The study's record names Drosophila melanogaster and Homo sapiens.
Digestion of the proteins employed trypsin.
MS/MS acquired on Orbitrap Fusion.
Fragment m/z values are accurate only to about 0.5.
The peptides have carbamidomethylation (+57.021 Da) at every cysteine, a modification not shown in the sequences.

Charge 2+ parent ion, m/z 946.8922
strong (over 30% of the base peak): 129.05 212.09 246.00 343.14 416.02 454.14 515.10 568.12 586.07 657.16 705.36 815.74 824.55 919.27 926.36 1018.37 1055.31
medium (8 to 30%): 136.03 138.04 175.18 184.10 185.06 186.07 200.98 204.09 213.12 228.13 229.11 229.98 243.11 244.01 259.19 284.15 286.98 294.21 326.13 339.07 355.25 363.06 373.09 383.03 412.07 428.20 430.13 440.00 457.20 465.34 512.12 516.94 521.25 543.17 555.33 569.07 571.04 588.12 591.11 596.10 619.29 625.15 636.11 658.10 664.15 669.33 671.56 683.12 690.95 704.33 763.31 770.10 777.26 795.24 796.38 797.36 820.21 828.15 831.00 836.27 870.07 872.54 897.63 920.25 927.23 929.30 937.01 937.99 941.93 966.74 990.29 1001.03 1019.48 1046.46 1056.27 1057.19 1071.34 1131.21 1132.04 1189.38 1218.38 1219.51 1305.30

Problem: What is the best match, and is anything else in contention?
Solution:
1) MNPNMSYEMNINCFK (almost certain)

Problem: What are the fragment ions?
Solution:
- y13^2+, 824.55
- b6-H2O, 657.16
- y4, 568.12
- y8, 1055.31
- y7, 926.36
- b3, 343.14
- b2, 246.00
- y1-H2O, 129.05
- y3, 454.14
- b2-NH3, 229.11
- y6, 795.24
- y8 isotope, 1056.27
- y7 isotope, 927.23
- Imm-Y, 136.03
- b4, 457.20
- parent-H2O^2+, 937.99
- y2, 294.21
- b4-NH3, 440.00
- y9, 1218.38
- y9 isotope, 1219.51
- y6 isotope, 796.38
- b5-NH3, 571.04
- b3-NH3, 326.13
- y4 isotope, 569.07
- y10, 1305.30
- b2-H2O, 228.13
- b7-H2O, 820.21
- b5, 588.12
- y6-H2O, 777.26